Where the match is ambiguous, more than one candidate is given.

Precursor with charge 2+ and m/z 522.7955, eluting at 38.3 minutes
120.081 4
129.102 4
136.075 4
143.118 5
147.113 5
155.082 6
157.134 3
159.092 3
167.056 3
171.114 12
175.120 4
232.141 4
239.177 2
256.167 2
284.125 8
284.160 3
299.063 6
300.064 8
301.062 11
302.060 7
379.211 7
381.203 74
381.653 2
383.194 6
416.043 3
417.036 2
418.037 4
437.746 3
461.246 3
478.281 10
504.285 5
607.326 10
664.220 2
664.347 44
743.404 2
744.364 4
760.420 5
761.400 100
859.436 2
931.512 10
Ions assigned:
  175.120 y1+ +R
  232.141 y2+ +G
  379.211 y3+ +F
  478.281 y4+ +V
  607.326 y5+ +E
  664.347 y6+ +G
  761.400 y7+ +P
  381.203 y7++
  437.746 y8++ +L
  931.512 y9+ +G
  171.114 b2+ +LG
  143.118 a2+
  155.082 int. PG
  284.125 int. PGE
  383.194 int. PGEV
  120.081 Imm-F
Peptide candidates:
* LGLPGEVFGR [secure, 99%]
Modified residues: none; Explained intensity: 76%; Cleavages seen: 9 of 9; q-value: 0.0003; Species: Mus musculus; Observed mass: 1043.576 Da

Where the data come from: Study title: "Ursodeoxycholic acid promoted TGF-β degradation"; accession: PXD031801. The sample under study is from Mus musculus. Conditions of this sample: strain: HEK293T; material: immunoprecipitate from cells. The enzyme used for digestion was trypsin. These are HCD spectra acquired on Orbitrap Fusion Lumos.